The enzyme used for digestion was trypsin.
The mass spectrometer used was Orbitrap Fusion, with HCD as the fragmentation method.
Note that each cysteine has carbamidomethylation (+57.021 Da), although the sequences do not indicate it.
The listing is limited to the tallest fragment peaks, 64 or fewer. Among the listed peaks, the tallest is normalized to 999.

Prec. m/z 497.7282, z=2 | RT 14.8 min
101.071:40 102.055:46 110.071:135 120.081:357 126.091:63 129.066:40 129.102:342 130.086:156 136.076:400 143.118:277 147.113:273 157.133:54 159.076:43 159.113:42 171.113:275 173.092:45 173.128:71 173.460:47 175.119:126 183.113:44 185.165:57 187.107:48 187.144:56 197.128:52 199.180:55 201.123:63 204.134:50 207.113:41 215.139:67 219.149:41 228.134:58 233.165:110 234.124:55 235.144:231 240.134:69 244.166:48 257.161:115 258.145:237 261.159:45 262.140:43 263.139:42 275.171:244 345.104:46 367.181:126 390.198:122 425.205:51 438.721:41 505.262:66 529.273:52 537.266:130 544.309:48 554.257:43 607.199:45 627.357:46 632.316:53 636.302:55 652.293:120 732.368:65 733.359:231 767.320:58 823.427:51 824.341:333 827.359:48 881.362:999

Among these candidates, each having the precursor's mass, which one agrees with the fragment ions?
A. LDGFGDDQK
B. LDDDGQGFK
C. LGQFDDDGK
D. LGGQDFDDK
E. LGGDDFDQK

Answer: E, LGGDDFDQK.

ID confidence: secure, 99%
Peak identities: y1 +K at 147.113, y2 +Q at 275.171, y3 +D at 390.198, y4 +F at 537.266, y5 +D at 652.293, y6 +D at 767.320, y7 +G at 824.341, y8 +G at 881.362, b2 +LG at 171.113, b3 +G at 228.134, y1-18 at 129.102, y1-17 at 130.086, y2-18 at 257.161, y2-17 at 258.145, a2 at 143.118, int GGDD at 345.104, Imm-Q at 101.071, Imm-F at 120.081